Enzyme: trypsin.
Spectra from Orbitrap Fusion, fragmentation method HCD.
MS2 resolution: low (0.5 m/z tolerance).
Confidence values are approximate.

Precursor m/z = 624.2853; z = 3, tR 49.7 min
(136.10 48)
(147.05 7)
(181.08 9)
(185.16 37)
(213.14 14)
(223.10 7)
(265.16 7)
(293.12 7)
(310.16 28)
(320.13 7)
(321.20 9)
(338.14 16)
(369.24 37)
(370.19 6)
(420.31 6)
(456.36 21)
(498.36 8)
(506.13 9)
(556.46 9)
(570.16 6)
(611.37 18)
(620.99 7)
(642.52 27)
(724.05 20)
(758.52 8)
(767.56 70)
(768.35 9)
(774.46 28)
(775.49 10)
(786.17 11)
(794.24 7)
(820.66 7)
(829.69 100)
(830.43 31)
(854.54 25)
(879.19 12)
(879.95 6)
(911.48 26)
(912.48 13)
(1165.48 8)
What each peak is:
mz,ion
369.24,y3 +PPR
185.16,y3^2
498.36,y4 +E
611.37,y5 +I
774.46,y6 +Y
911.48,y7 +H
456.36,y7^2
556.46,y9^2 +TV
642.52,y11^2 +GD
724.05,y12^2 +Y
767.56,y13^2 +S
854.54,y14^2 +C(+71.04)
338.14,b2 +YC(+71.04)
213.14,b3^2 +S
758.52,y13-H2O^2
320.13,b2-H2O
310.16,a2
506.13,y8^2 or y13-H2O^3
136.10,Imm-Y
370.19,y3+i
775.49,y6+i
912.48,y7+i
Top hit: YC(+71.04)SYGDTVHYIEPPR
Est. probability: 90%
Other possibilities: none close
Chemical formula: C84H119N21O26S
Calculated monoisotopic mass: 1869.8356 Da
Residues the ladder does not order: G5-D6, T7-V8, P13-R15